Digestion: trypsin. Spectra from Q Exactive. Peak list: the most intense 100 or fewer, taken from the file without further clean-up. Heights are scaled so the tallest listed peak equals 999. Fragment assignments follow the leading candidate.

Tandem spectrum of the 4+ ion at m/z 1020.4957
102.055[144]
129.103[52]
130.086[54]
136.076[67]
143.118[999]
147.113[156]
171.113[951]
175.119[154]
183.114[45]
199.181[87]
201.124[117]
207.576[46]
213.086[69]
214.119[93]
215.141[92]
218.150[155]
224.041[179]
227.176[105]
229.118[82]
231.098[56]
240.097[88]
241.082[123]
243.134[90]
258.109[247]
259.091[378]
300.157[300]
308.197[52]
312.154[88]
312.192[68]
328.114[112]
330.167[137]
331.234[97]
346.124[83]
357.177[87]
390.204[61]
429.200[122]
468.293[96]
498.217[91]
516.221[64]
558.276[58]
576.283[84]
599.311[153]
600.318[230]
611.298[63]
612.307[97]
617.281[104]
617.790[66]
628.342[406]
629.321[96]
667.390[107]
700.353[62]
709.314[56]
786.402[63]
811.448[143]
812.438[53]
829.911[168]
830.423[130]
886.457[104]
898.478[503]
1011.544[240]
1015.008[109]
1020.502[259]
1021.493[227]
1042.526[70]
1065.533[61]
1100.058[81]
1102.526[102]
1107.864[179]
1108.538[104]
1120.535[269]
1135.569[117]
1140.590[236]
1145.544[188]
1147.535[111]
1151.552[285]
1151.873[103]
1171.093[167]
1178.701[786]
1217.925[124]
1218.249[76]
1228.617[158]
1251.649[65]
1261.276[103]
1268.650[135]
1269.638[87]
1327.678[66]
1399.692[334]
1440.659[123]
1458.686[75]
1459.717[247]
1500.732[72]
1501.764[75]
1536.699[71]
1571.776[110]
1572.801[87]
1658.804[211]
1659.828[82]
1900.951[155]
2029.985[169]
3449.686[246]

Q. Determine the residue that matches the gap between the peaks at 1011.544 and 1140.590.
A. It works out to 129.046, which fits glutamate (E) (residue mass 129.043).

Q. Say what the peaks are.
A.
102.055  Imm-E
129.103  y1-H2O
130.086  y1-NH3
143.118  a2
147.113  y1
171.113  b2
201.124  y2-NH3
214.119  internal AAA
215.141  internal LE-CO
218.150  y2
229.118  internal VE
231.098  internal EE-CO
240.097  internal EQ-H2O
241.082  internal EE-H2O
243.134  internal LE
258.109  internal EQ
259.091  internal EE
300.157  b3
312.154  internal ESI-H2O
328.114  internal EES-H2O
330.167  internal ESI
331.234  y3
346.124  internal EES
357.177  internal VEQ
429.200  b4
468.293  y4
498.217  b5-H2O
516.221  b5
611.298  b6-H2O
629.321  b6
667.390  y6
700.353  y13²⁺
786.402  y15²⁺
811.448  y8
829.911  y16²⁺
886.457  y17²⁺
898.478  y9
1011.544  y10
1015.008  y19²⁺
1020.502  precursor⁴⁺
1100.058  y21²⁺
1107.864  y32³⁺
1135.569  y22²⁺
1140.590  y11
1145.544  b22-H2O²⁺
1171.093  y23²⁺
1251.649  y12-NH3
1268.650  y12
1399.692  y13
1500.732  y14
1536.699  b14-NH3
1571.776  y15
1658.804  y16

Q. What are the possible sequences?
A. {"GLEESIESINQHTDGQAAAVEQISATMQEISGSAQHLAK": "confident"}

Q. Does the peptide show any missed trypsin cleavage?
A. No missed sites.

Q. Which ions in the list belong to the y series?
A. y1, y2, y3, y4, y6, y8, y9, y10, y11, y12, y13, y14, y15, y16, y17, y19, y21, y22, y23 and y32.

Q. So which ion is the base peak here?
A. m/z 143.118 corresponds to a2, i.e. the first 2 residues (GL), charge 1+, minus CO.